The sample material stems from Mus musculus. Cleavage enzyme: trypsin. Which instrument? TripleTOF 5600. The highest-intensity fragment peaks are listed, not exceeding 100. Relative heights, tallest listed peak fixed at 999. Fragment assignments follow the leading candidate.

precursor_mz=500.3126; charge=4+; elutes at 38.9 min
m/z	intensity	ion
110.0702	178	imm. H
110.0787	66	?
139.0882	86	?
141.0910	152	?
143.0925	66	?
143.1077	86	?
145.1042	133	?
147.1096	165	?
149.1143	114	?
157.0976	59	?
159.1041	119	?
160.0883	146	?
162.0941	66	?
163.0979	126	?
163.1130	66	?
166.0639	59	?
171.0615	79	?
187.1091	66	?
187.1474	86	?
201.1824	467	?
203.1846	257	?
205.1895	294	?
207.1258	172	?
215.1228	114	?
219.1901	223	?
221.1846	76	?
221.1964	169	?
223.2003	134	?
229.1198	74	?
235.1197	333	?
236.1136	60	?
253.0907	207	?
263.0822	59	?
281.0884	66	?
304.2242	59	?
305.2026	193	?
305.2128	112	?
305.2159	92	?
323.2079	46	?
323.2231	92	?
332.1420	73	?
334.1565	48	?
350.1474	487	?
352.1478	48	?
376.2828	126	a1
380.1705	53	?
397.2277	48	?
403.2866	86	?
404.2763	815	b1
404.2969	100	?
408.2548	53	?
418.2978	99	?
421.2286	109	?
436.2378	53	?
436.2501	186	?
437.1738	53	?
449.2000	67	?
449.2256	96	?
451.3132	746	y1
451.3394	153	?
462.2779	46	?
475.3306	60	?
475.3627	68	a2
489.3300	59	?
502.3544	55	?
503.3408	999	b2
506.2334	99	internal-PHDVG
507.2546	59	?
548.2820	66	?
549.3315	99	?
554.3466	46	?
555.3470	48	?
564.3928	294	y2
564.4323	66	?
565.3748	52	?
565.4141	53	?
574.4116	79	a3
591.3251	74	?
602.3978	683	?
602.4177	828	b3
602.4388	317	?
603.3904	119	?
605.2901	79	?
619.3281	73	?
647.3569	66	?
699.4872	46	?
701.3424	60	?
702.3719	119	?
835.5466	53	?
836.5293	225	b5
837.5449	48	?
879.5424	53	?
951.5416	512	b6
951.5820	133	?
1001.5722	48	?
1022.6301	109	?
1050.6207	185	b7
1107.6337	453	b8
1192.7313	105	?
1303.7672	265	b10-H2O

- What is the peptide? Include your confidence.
  (itraq8)-VVVPHDVGLTILK(itraq8) (0.90)

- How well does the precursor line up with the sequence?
  The calculated m/z equals 500.3197; accordingly, the error equals -14.3 ppm.

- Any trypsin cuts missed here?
  No missed cleavages.

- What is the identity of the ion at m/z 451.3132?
  m/z 451.3132 is identified as y1, representing the last residue (K), charge 1+.